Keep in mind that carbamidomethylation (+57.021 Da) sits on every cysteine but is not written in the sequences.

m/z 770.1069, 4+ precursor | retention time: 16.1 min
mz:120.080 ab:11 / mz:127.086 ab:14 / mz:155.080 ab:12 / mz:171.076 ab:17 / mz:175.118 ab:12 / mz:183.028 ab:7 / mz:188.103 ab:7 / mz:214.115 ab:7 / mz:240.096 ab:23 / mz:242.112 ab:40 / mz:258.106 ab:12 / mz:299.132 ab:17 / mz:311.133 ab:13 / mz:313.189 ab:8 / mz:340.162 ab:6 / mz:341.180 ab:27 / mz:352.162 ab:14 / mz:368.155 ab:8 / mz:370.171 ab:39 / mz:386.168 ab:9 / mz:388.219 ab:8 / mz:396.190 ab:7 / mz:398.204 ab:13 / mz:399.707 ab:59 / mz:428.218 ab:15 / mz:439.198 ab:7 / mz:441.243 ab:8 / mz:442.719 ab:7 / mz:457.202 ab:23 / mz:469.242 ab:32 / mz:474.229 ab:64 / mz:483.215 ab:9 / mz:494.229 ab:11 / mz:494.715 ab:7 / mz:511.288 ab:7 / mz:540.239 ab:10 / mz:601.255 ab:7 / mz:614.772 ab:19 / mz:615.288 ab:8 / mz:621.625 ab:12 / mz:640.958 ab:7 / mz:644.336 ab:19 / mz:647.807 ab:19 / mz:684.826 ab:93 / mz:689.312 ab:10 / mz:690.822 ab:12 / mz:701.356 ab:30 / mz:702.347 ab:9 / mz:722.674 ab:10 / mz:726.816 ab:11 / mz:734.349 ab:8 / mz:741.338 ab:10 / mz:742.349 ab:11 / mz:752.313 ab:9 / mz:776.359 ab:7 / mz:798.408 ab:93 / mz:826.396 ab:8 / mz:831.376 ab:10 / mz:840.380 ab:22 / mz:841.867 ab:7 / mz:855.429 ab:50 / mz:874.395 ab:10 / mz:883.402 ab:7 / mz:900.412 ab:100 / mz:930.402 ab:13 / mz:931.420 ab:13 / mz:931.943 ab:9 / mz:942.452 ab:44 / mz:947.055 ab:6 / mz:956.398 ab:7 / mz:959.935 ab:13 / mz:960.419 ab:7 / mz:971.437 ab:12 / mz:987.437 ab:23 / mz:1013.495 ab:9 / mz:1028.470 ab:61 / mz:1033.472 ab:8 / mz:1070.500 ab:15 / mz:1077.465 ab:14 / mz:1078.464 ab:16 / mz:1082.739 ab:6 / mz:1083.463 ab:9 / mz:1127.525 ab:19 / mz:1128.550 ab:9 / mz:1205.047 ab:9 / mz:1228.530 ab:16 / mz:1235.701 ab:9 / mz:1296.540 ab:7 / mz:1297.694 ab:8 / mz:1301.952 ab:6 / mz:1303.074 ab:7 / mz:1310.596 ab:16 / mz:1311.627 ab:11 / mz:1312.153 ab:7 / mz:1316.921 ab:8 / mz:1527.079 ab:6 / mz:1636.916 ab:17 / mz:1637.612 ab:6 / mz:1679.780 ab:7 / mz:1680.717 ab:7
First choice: GPSGAP[Oxidation]GP[Oxidation]DGNKGEAGAVGAP[Oxidation]GSAGASGPGGLP[Oxidation]GER, probability 0.30
Ion assignments:
y8: 798.408
y4: 474.229
y8^2: 399.707
y9: 855.429
y10: 942.452
b3: 242.112
b5: 370.171
y7: 701.356
int VGAP[Oxidation]: 341.180
int GEA-H2O: 240.096
y4-NH3: 457.202
b20^2: 840.380
y6: 644.336
b4: 299.132
y9^2: 428.218
b5-H2O: 352.162
a2: 127.086
b23-H2O^2: 959.935
y16-H2O^2: 690.822
y1: 175.118
int GEA: 258.106
b2: 155.080
b17^2: 726.816
b20-H2O^2: 831.376
b7: 540.239
int P[Oxidation]GSAG: 386.168
b6: 483.215
y11: 1013.495
b18^2: 776.359
b23-NH3^2: 960.419
a3: 214.115

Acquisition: Proteolysis: trypsin. MS instrument: LTQ Orbitrap Velos.